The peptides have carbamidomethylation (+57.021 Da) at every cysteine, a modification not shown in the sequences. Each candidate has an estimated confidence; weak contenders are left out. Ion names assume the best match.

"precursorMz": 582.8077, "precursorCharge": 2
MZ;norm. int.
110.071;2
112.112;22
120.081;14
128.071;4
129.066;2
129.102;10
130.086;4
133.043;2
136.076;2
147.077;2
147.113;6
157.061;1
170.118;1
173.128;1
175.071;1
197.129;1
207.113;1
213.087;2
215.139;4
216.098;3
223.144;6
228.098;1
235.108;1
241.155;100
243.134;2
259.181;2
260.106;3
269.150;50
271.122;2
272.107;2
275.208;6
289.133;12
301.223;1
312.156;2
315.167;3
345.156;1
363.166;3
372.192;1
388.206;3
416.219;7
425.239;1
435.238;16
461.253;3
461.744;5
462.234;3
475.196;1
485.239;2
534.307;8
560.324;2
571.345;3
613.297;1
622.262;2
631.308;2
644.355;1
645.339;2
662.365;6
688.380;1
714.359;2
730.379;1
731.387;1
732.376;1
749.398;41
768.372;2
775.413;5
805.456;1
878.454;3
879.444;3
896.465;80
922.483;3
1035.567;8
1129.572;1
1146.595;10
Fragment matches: none made
Call: no reliable match

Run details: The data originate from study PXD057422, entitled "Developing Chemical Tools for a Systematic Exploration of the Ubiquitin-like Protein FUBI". Sample origin: Homo sapiens. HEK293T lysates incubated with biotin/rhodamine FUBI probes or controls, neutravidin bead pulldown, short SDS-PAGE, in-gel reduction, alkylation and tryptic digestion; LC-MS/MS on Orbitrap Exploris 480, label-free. Conditions of this sample: strain: HEK293T; material: cell lysate pulldown; extract: neutravidin affinity pulldown. Peptides were generated by digestion with trypsin. The mass spectrometer was Orbitrap Exploris 480. These are deconvoluted peaks, so an ion of higher charge, the precursor included, can appear at its 1+ m/z.